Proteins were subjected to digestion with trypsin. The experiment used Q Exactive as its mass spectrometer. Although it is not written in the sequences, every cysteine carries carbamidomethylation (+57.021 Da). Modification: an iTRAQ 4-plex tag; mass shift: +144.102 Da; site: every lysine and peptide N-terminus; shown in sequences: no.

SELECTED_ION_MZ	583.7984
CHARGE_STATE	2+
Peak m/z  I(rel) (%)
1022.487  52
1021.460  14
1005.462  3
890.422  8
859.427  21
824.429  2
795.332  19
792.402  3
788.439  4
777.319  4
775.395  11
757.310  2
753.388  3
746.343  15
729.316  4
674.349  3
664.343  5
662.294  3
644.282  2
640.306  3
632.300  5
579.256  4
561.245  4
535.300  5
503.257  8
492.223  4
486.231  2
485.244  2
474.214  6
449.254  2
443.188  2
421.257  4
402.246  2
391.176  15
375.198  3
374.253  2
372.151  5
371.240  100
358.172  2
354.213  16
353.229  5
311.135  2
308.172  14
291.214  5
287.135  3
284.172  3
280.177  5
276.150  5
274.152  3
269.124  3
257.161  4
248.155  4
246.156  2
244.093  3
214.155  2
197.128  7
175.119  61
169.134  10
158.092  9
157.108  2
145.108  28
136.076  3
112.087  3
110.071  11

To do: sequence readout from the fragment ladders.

The neutral mass is 1165.582 Da for the 2+ precursor at m/z 583.7984.

The y series is read from the C-terminus and starts from water plus a proton (19.018):
y1 175.119: +156.101 = R
y3 375.198: +200.079 = a mass that would fit A + E
y4 503.257: +128.059 = Q
y5 632.300: +129.043 = E
y6 746.343: +114.043 = N
y7 859.427: +113.084 = L/I
From the last y ion to the whole peptide (MH+): 307.16 = Y with the terminal +144.10

b ions, from the N-terminus, starting at a proton (1.007):
b1 308.172: +307.165 = Y with the terminal +144.10
b2 421.257: +113.085 = L/I
b3 535.300: +114.043 = N
b4 664.343: +129.043 = E
b5 792.402: +128.059 = Q
The last b ion falls 356.18 short of MH+ minus water, which corresponds to a gap (residues unknown)

From these steps alone: YLNEQ<gap 200.079>R. I and L are not distinguished.

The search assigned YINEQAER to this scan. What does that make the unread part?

- AE: calculated 200.080, observed 200.079
Its calculated mass is 1165.585 Da, and the precursor gives 1165.582.

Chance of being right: 99%
Matched peaks:
imm(R-NH3): 112.087
imm(Y): 136.076
intact tag: 145.108
y(1)-H2O: 157.108
y(1)-NH3: 158.092
y(1): 175.119
a(1): 280.177
y(2)-NH3: 287.135
b(1): 308.172
y(3)-NH3: 358.172
int. NEQ: 372.151
y(3): 375.198
b(2): 421.257
int. NEQA: 443.188
y(4)-H2O: 485.244
y(4)-NH3: 486.231
y(4): 503.257
b(3): 535.300
y(5): 632.300
b(4): 664.343
y(6)-NH3: 729.316
y(6): 746.343
b(5): 792.402
y(7): 859.427